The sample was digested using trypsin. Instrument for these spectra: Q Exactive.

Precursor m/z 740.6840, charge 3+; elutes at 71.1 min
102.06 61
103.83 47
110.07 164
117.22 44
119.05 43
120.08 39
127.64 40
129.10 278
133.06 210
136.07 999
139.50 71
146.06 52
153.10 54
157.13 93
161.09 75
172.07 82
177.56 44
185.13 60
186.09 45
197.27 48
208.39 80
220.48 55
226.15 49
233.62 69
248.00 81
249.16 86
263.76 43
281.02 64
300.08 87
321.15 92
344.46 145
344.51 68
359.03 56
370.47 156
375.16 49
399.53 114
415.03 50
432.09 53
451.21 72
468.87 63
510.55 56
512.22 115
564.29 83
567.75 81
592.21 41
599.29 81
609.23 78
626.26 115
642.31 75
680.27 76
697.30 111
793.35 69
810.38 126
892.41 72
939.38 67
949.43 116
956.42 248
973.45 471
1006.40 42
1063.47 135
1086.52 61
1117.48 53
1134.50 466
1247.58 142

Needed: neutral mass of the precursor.
Taking the proton mass 1.00728 off the m/z and then multiplying by 3 gives 2219.030 Da.

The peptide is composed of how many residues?
Residue count: 20.

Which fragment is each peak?
133.06 is y1+; 375.16 is y3+; 512.22 is y4+; 626.26 is y5+; 697.30 is y6+; 810.38 is y7+; 973.45 is y8+; 1086.52 is y9+; 226.15 is b2+; 642.31 is b6+; 892.41 is b8+; 949.43 is b9+; 1063.47 is b10+; 1134.50 is b11+; 567.75 is b11++; 1247.58 is b12+; 609.23 is y5-NH3+; 680.27 is y6-NH3+; 793.35 is y7-NH3+; 956.42 is y8-NH3+; 1117.48 is b11-NH3+; 157.13 is internal AI-CO; 172.07 is internal GN; 185.13 is internal AI; 186.09 is internal NA; 451.21 is internal ANHQ; 102.06 is Imm-E; 110.07 is Imm-H; 136.07 is Imm-Y

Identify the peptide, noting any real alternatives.
KPTDAESYGNAIYIANHQNN (confident)

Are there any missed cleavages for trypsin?
There are none.